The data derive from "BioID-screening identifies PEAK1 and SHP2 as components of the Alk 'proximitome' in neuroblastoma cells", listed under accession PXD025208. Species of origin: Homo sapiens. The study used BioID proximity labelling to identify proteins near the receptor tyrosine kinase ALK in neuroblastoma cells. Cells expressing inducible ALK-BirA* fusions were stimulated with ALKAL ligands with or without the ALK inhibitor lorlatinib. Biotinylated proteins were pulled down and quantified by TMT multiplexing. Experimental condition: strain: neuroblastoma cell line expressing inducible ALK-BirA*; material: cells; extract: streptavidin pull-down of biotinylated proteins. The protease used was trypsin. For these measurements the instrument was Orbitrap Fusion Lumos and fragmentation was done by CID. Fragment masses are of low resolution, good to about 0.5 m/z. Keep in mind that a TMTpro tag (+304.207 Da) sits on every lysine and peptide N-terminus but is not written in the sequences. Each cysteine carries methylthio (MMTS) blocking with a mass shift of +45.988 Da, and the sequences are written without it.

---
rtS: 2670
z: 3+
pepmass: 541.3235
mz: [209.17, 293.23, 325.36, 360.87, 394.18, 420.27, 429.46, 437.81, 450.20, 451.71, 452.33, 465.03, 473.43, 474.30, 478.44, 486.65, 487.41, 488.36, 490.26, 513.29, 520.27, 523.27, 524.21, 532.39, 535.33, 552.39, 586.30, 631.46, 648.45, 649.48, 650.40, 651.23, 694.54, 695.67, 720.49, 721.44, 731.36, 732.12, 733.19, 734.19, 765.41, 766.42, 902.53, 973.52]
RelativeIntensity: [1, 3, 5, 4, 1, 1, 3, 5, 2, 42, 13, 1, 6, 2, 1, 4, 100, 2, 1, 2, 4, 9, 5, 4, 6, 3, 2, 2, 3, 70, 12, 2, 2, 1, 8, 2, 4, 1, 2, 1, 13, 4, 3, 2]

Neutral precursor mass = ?
It comes to 1620.949 Da, via (m/z − 1.00728) × 3.

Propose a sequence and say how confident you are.
EFLAHAPTK (confident)

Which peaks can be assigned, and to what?
y3++ at 325.36 | y4++ at 360.87 | y5++ at 429.46 | b5++ at 451.71 | b6++ at 487.41 | y2 at 552.39 | y3 at 649.48 | y3 M+1 at 650.40 | y4 at 720.49 | y4 M+1 at 721.44 | b4 at 765.41 | b4 M+1 at 766.42 | b5 at 902.53 | b6 at 973.52

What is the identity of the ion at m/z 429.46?
m/z 429.46, ion y5++, the last 5 residues (HAPTK), charge 2+.

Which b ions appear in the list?
b4, b5 and b6.

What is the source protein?
Retinitis pigmentosa 9 protein (RP9, Q8TA86), residues 82 to 90.

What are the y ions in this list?
y2, y3, y4 and y5.